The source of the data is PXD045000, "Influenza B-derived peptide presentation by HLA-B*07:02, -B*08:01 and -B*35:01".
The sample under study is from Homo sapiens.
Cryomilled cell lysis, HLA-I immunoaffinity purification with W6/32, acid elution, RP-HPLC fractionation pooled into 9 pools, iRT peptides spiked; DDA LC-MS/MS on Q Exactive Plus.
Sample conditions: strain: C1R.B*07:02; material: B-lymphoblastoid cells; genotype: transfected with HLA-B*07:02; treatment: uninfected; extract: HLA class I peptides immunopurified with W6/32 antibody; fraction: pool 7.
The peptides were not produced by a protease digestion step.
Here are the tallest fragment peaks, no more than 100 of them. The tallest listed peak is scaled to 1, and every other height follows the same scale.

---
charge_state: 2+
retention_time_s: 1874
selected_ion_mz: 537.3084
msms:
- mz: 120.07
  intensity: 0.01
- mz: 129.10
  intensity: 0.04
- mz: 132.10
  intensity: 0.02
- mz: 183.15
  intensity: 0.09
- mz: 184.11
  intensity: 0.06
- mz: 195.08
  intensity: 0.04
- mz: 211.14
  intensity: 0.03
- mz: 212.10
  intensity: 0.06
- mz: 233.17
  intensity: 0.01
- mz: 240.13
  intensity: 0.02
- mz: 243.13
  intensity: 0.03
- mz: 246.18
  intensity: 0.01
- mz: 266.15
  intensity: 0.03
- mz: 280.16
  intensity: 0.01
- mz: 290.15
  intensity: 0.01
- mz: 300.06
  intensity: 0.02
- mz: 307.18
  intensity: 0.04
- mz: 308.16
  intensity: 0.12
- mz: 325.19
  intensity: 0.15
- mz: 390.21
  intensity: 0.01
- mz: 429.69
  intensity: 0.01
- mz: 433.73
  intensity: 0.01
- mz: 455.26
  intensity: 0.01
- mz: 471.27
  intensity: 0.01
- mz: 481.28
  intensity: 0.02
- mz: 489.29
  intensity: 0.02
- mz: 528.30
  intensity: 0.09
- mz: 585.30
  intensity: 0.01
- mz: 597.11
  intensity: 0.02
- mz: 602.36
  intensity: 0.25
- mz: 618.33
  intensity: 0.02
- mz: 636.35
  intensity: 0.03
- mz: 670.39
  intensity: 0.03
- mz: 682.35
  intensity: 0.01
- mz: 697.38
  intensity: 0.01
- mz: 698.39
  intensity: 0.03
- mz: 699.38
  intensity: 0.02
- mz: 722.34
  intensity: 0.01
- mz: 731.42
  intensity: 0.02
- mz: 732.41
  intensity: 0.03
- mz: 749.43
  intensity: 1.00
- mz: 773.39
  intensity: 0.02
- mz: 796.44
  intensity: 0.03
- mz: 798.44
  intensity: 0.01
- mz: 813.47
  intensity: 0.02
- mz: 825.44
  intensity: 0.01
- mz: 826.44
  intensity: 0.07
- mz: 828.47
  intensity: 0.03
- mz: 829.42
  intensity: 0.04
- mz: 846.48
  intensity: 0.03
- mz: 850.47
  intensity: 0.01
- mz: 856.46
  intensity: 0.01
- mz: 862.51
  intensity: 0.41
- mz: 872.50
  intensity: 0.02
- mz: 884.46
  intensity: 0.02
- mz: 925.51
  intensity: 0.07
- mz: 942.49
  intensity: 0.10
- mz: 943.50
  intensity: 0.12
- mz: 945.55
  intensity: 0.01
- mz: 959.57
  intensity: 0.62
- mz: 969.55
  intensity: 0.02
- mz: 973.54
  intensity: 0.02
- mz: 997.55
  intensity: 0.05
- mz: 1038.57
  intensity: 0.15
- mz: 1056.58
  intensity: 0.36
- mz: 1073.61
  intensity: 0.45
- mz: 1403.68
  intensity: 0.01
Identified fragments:
y(6)	749.43
y(8)	959.57
p	1073.61
y(7)	862.51
y(5)	602.36
b(3)	325.19
b(3)-NH3	308.16
PI-CO internal	183.15
p-H2O 2+	528.30
b(2)	212.10
a(2)	184.11
b(2)-NH3	195.08
b(3)-H2O	307.18
PI internal	211.14
y(6)-NH3	732.41
y(2)-H2O	243.13
b(7)	813.47
y(1)	132.10
y(6)-H2O	731.42
Candidate: NPIFGRKEL
ID confidence: 0.99
Modifications: none; Elemental formula: C49H80N14O13; Calculated mass: 1072.6029 Da; Matched intensity: 68%; Bonds covered: 6 of 8; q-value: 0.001; Protein's organism: Homo sapiens; Measured neutral mass: 1072.602 Da; Residues whose order the peaks leave open: G5-K7